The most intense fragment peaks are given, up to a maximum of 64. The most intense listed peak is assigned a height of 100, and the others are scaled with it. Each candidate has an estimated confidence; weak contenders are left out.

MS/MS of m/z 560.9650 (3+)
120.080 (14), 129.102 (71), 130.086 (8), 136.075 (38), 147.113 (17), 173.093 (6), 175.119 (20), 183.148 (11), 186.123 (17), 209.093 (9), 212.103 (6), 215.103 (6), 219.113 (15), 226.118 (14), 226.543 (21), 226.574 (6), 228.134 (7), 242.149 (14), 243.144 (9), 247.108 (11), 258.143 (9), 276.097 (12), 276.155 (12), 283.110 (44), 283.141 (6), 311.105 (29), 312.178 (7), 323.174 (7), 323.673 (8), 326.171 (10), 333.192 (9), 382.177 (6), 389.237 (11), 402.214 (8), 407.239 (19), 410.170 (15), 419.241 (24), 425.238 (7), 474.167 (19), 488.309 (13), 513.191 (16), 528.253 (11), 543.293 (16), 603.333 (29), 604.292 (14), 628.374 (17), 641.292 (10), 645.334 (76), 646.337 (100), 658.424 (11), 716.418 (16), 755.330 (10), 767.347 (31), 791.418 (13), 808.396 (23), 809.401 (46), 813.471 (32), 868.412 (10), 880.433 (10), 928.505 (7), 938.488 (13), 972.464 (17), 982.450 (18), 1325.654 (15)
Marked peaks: 147.113 is y1 +K; 276.155 is y2 +E; 389.237 is y3 +L; 488.309 is y4 +V; 603.333 is y5 +D; 716.418 is y6 +I; 813.471 is y7 +P; 407.239 is y7^2; 928.505 is y8 +D; 1325.654 is y12; 228.134 is b2 +IN; 868.412 is b8; 129.102 is y1-H2O; 130.086 is y1-NH3; 258.143 is y2-H2O
Best candidate: INKPNADDPIDVLEK [99%]
Calculated mass: 1679.8730 Da; Mass error: +0.1 ppm; Share of listed intensity explained: 24%; Cleavages seen: 10 of 14; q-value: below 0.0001; Specificity: one end was not made by the enzyme

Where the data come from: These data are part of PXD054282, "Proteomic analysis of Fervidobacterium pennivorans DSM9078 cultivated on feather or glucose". Sample origin: Fervidobacterium pennivorans DSM 9078. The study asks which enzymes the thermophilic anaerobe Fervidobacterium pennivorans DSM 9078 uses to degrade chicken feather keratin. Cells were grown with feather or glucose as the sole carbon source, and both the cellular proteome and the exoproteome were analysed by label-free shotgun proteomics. Cleaved with trypsin. Analysis was carried out on Orbitrap Exploris 480.